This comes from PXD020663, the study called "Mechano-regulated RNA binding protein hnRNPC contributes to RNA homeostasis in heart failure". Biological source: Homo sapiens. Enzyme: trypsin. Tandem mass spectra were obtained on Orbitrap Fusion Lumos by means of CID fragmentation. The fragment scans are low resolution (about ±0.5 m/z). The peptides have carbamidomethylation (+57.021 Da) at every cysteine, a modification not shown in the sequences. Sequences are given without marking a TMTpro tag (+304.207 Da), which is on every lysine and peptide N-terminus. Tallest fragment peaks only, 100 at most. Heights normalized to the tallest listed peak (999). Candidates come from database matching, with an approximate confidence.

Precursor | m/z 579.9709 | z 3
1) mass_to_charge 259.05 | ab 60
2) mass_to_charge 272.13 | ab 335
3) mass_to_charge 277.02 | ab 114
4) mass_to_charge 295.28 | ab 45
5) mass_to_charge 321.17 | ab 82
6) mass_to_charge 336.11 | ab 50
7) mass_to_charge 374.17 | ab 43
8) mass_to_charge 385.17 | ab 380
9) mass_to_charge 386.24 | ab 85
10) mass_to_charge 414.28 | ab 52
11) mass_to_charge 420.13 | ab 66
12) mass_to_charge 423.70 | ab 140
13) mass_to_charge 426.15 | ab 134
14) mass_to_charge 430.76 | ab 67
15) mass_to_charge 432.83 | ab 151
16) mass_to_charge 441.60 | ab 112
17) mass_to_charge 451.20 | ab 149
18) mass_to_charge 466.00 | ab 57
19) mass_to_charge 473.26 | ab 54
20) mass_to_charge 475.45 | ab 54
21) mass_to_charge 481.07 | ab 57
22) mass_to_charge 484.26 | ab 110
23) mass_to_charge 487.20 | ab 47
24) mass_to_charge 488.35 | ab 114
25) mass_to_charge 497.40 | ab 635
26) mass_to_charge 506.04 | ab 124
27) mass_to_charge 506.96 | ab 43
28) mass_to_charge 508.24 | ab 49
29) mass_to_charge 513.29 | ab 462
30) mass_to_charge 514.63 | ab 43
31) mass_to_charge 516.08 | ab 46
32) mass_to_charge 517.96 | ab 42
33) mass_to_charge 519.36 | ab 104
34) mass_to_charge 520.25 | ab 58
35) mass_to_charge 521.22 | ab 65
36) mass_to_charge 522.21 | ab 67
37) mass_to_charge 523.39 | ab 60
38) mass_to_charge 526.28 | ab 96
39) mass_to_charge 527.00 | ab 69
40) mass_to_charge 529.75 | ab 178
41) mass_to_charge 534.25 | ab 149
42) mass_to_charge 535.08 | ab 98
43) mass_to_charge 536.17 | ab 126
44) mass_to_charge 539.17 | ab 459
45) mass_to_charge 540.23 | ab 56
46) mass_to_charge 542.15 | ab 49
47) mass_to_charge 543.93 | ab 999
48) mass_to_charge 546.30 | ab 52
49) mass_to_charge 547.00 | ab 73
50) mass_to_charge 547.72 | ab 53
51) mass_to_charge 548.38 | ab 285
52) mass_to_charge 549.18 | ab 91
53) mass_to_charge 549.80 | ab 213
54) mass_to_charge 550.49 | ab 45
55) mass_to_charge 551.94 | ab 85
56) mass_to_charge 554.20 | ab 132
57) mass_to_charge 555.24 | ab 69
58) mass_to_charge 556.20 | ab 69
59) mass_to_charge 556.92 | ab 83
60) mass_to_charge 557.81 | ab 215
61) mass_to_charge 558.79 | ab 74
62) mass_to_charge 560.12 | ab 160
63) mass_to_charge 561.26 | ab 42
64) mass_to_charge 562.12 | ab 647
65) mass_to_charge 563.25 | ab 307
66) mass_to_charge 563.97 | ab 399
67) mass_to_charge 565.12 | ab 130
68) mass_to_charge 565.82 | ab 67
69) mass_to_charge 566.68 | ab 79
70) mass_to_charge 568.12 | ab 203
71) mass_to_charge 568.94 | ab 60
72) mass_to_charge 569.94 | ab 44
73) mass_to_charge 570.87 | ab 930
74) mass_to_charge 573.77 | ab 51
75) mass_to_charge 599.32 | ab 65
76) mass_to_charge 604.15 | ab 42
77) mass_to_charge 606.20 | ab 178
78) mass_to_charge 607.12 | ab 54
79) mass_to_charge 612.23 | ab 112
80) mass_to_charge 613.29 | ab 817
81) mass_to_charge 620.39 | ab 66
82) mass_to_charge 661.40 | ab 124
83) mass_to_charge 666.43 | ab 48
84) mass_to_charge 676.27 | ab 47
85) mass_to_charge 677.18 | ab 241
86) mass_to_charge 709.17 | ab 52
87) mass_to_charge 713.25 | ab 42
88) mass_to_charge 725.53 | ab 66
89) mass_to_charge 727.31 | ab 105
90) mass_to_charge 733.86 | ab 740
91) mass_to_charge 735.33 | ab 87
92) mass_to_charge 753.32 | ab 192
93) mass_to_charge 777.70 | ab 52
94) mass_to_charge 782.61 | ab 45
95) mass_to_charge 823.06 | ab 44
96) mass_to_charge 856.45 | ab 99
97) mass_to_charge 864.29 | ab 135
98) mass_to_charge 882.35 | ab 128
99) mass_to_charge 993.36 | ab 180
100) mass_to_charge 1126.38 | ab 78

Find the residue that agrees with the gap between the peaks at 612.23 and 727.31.
The peaks are 115.08 apart, matching aspartate (D) with residue mass 115.03.

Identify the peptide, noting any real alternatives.
ETAFEEDVQLPR
Reliability: almost certain, 99%
Not ruled out: none

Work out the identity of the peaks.
613.29  b8^2
733.86  b10^2
497.40  b6-18^2
513.29  y4
563.97  b7^2
385.17  y3
272.13  y2
677.18  b9^2
557.81  y9-18^2
753.32  b4
606.20  b3
864.29  b5-18
882.35  b5
506.04  b6^2
612.23  y5
727.31  y6
856.45  y7
735.33  b4-18
386.24  y3 M+1
566.68  y9^2
1126.38  b7
607.12  b3 M+1

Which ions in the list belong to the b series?
b3, b4, b5, b6, b7, b8, b9 and b10.

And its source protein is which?
G-protein coupled receptor family C group 5 member B (GPRC5B, Q9NZH0), residues 317 to 328.